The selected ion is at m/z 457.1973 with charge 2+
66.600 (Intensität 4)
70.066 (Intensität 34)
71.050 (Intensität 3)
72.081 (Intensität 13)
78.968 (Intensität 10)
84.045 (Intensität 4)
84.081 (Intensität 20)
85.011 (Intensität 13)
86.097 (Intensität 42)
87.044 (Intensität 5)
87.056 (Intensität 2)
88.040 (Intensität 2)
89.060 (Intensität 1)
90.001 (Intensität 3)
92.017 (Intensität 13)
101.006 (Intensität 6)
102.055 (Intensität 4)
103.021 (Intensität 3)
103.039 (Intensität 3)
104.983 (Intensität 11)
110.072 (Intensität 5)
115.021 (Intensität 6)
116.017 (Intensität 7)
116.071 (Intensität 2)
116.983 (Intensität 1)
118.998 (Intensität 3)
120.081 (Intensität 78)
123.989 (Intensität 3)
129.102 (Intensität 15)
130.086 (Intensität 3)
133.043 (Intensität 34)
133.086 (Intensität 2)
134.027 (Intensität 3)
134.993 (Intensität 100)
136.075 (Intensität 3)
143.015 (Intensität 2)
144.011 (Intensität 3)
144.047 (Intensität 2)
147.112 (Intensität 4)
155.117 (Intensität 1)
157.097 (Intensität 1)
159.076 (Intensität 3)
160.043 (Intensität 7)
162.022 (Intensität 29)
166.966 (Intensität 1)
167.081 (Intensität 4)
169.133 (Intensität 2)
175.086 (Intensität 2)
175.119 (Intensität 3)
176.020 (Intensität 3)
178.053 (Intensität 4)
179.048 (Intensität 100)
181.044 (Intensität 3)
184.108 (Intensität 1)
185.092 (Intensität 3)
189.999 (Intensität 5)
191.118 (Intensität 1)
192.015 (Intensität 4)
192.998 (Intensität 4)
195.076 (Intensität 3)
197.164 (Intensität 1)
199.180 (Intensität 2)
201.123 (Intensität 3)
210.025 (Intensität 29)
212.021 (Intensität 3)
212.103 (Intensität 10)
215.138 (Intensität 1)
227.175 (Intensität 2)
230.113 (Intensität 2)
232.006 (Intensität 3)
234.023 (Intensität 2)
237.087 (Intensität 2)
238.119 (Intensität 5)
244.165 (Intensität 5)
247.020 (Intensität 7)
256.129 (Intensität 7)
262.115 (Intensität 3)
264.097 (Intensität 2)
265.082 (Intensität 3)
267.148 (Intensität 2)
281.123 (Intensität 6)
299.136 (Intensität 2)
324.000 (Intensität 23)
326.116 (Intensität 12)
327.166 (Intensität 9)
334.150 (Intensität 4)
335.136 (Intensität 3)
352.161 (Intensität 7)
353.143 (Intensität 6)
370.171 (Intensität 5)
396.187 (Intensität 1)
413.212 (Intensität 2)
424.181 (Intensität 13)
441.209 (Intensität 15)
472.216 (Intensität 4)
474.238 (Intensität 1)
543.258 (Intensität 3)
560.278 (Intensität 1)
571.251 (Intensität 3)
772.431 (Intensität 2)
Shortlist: {"NPSAAFFC[+57.0215]": "99%"}
PTMs: carbamidomethylation on C8
Elemental formula: C41H56N10O12S
Error: +0.1 ppm
Intensity explained: 41%
Bonds covered: 6 of 7
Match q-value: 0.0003
Source protein: Gamma-glutamylcyclotransferase (GGCT, O75223)
Protein's organism: Homo sapiens
Measured neutral mass: 912.380 Da
Termini: one end was not made by the enzyme
Order not shown by the fragments: N1-P2
Peak identities:
* 70.066 = immonium P
* 87.056 = a1
* 120.081 = immonium F
* 133.043 = immonium C(cam)
* 179.048 = y1
* 184.108 = a2
* 195.076 = b2-NH3
* 212.103 = b2
* 230.113 = internal SAA
* 238.119 = internal PSA-H2O
* 256.129 = internal PSA
* 281.123 = b3-H2O
* 299.136 = b3
* 326.116 = y2
* 327.166 = internal PSAA
* 352.161 = b4-H2O
* 353.143 = b4-NH3
* 370.171 = b4
* 413.212 = a5
* 424.181 = b5-NH3
* 441.209 = b5
* 474.238 = internal PSAAF
* 571.251 = b6-NH3

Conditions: The sample derives from Homo sapiens. Conditions of this sample: material: eccrine sweat; clinical group: healthy. Enzyme used for proteolysis: trypsin. The mass spectrometer was Q Exactive Plus. Processing: isotope clusters collapsed and converted to charge 1; other peaks left as measured.